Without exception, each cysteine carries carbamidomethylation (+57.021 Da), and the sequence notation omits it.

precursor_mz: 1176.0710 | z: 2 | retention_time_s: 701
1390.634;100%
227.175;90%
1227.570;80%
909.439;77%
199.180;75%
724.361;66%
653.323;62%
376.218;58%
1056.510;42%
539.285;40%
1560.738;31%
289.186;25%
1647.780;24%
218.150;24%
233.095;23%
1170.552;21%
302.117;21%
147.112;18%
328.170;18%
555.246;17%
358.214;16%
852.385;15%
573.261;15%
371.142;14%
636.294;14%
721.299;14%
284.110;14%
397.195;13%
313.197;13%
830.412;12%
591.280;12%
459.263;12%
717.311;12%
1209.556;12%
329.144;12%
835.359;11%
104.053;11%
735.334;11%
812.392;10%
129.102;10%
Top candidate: IIMTSSASGIYGNFGQANYSAAK [99%]
Chemical formula: C103H159N27O34S
Calculated monoisotopic mass: 2350.1263 Da
Error: +0.5 ppm
Backbone bonds with an ion: 17 of 22
Measured neutral mass: 2350.127 Da
Ions assigned: 147.112 y1, 218.150 y2, 289.186 y3, 376.218 y4, 539.285 y5, 653.323 y6, 724.361 y7, 909.439 y9, 1056.510 y10, 1170.552 y11, 1227.570 y12, 1390.634 y13, 1560.738 y15, 1647.780 y16, 227.175 b2, 358.214 b3, 459.263 b4, 129.102 y1-H2O, 636.294 y6-NH3, 1209.556 y12-H2O, 830.412 b9-H2O, 199.180 a2, 233.095 internal-MT, 104.053 imm M

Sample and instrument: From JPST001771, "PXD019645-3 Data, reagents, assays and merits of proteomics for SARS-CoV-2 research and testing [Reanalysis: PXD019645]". Conditions of this sample: material: cells. Proteolytic enzyme: trypsin. These spectra were measured on Orbitrap Fusion Lumos.